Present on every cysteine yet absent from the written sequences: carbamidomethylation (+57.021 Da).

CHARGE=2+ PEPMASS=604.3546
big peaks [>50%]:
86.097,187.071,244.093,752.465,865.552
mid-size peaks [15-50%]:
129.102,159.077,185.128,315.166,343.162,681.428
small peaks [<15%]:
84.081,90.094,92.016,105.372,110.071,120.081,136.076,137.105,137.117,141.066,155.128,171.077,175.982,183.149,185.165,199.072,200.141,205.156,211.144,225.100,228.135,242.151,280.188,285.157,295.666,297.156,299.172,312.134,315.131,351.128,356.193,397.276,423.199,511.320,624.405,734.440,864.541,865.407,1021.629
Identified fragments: 185.128 -> y1, 397.276 -> y3, 511.320 -> y4, 624.405 -> y5, 681.428 -> y6, 752.465 -> y7, 865.552 -> y8, 1021.629 -> y10, 187.071 -> b2, 244.093 -> b3, 343.162 -> b4, 159.077 -> a2, 315.166 -> a4, 200.141 -> internal-LN-CO, 228.135 -> internal-LN, 242.151 -> internal-IAG, 285.157 -> internal-GLN, 356.193 -> internal-AGLN, 86.097 -> L/I immonium
Possible peptides:
- DAGVIAGLNVLR[Label:13C(6)15N(4)]	confident
Modified residues: a heavy SILAC label on R12 | Formula: C46[13C]6H92N12[15N]4O16 | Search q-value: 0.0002 | Precursor neutral mass: 1206.695 Da

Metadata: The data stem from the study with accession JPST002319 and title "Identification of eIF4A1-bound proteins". The origin of the sample is Homo sapiens. Conditions of this sample: strain: HEK293; material: cells; extract: streptavidin pulldown; silac mix: light naive cells vs heavy SBP-tagged eIF4A1-expressing cells. Cleavage enzyme: trypsin. The instrument in this experiment was Q Exactive.